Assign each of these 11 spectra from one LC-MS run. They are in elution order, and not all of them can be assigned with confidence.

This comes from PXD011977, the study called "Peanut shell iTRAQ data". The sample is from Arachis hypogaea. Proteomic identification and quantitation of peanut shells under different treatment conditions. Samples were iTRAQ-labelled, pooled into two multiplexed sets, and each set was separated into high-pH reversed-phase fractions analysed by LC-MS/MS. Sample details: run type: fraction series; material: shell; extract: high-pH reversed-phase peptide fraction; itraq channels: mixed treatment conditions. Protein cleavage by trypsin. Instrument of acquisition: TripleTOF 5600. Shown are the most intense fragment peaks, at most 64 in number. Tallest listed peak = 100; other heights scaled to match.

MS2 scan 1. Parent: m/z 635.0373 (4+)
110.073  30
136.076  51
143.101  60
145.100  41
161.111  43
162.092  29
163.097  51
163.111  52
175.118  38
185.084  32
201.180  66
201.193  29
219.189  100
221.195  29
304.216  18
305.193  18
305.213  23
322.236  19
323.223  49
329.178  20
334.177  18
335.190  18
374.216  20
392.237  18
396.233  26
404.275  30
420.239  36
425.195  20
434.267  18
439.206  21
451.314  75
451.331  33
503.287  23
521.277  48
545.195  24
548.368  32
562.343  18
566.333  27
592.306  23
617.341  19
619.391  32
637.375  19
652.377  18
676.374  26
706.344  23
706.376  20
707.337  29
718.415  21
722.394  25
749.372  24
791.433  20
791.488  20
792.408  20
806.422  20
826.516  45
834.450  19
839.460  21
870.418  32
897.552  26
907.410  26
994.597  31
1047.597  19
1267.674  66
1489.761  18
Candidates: none found

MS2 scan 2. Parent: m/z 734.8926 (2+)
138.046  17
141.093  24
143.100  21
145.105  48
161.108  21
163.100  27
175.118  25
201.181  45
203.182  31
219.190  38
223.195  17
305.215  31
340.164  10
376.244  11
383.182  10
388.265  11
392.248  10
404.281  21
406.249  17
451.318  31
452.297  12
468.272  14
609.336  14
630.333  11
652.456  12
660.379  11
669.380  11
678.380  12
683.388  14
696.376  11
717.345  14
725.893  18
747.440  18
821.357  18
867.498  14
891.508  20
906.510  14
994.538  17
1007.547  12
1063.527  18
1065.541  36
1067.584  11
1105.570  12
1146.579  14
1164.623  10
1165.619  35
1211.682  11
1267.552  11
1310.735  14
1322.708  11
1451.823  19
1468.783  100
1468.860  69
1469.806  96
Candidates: no reliable match

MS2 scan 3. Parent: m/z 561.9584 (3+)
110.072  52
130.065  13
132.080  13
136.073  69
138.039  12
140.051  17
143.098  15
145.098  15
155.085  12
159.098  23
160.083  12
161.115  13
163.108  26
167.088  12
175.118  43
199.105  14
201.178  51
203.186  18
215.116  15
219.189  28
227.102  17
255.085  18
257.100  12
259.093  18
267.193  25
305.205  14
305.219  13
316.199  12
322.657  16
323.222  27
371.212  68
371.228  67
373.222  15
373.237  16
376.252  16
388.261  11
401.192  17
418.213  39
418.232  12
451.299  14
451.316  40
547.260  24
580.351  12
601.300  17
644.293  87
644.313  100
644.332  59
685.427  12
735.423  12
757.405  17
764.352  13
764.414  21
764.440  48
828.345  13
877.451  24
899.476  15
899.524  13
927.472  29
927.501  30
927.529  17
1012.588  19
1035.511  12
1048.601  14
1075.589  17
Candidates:
1. (ac)-VMQVGSMESELK(itraq8)	low
Peak assignments:
- 451.316: y1 +K(itraq8)
- 401.192: b3 +(ac)-VMQ
- 644.313: b6 +VGS

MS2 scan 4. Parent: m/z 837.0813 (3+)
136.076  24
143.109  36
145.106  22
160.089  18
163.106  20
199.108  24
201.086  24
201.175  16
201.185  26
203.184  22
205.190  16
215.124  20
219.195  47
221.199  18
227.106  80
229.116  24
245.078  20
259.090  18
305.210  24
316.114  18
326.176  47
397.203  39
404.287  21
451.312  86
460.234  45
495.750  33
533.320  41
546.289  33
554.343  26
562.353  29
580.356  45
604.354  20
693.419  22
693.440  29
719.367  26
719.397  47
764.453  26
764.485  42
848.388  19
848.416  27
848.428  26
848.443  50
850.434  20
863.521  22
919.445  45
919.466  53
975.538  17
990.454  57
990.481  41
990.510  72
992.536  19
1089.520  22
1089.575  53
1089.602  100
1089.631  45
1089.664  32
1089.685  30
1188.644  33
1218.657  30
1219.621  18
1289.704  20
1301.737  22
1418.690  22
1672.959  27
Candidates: unidentified

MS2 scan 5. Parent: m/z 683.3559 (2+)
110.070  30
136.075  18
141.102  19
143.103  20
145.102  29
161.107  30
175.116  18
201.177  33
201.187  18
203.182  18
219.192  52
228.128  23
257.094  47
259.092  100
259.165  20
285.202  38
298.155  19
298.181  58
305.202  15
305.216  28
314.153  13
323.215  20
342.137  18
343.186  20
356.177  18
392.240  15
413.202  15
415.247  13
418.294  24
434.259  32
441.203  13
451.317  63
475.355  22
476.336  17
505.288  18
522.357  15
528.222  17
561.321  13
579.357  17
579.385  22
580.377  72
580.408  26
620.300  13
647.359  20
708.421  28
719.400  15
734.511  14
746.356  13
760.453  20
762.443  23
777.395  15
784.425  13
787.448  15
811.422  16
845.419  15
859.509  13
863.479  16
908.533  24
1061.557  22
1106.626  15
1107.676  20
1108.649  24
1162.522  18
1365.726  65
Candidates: no confident match

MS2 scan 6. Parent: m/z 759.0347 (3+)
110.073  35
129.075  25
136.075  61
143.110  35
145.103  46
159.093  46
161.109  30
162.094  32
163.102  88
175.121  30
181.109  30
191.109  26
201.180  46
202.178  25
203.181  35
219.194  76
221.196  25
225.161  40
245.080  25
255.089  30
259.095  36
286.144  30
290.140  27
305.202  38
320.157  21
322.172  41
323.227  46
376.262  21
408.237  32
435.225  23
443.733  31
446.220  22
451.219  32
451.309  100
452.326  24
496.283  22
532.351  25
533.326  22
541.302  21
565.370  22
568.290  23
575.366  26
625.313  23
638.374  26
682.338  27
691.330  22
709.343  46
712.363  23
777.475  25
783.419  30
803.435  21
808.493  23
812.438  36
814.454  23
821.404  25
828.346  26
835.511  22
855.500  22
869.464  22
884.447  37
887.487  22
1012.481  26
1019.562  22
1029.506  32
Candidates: unassigned

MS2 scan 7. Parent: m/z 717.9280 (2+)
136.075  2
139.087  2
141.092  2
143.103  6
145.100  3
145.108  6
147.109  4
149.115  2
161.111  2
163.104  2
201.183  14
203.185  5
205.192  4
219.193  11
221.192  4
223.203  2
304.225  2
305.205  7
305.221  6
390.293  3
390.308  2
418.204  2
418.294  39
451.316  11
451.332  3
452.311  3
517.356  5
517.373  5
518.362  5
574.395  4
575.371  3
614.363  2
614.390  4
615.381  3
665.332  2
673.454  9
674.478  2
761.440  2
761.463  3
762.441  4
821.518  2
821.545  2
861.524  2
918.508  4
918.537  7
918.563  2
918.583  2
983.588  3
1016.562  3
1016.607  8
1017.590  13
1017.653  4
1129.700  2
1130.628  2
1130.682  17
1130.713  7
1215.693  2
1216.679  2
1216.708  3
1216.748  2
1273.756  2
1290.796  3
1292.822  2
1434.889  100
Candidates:
1. (itraq8)-LVRITPFER	very low
2. (itraq8)-LVWSGHK(itraq8)	very low
Another sequence also explains some of the peaks.
Peak assignments for the leading candidate:
- 762.441: y6
- 918.508: y7 +R
- 1017.590: y8 +V
- 418.294: b1 +(itraq8)-L
- 517.373: b2 +V
- 673.454: b3 +R
- 390.308: a1
- 1434.889: precursor

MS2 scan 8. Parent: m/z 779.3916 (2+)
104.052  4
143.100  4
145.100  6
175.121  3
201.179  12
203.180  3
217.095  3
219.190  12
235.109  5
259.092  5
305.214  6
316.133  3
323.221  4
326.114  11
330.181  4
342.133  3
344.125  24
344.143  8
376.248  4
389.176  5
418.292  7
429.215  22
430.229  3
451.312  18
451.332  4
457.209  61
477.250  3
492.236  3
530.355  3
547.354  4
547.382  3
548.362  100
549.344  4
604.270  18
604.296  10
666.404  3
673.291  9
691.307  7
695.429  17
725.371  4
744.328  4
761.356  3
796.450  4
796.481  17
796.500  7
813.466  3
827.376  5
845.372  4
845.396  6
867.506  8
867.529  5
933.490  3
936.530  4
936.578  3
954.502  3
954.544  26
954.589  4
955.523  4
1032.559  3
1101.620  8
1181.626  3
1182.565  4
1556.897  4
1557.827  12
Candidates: no reliable match

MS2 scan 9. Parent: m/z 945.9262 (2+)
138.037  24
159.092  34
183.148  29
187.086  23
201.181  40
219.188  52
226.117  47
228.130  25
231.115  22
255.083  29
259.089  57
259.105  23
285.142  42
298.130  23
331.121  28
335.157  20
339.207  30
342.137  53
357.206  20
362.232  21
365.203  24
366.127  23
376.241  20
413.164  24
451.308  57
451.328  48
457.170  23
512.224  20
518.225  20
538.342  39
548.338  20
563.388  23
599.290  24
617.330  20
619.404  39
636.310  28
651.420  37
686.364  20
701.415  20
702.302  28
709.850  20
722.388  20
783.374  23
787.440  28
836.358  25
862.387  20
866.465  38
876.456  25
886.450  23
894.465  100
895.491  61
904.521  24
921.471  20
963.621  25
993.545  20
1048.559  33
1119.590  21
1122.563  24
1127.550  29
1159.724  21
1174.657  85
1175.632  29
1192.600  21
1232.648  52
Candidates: no confident match

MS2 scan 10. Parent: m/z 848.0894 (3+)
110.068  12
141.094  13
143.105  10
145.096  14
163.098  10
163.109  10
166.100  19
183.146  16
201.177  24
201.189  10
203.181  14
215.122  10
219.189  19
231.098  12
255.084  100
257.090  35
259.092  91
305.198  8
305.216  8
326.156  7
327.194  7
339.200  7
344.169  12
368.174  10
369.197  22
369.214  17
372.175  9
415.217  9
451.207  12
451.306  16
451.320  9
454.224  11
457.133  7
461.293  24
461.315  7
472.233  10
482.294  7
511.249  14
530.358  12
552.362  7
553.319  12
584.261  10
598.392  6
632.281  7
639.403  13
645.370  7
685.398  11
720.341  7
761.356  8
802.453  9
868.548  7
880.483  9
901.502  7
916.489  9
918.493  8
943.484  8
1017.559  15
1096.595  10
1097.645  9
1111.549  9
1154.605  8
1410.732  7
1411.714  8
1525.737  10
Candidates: no confident match

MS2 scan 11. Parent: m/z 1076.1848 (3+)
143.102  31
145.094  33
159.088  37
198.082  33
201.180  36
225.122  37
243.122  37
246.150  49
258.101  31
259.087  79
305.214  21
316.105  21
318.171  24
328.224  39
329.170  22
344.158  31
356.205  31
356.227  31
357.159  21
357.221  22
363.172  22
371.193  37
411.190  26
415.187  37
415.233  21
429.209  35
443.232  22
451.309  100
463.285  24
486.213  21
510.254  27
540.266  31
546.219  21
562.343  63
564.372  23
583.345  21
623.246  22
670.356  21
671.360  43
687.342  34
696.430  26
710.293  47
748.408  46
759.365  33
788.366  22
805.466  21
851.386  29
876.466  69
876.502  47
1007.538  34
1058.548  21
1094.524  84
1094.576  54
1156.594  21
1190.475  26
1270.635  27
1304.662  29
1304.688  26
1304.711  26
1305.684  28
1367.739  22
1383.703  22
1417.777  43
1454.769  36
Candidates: unidentified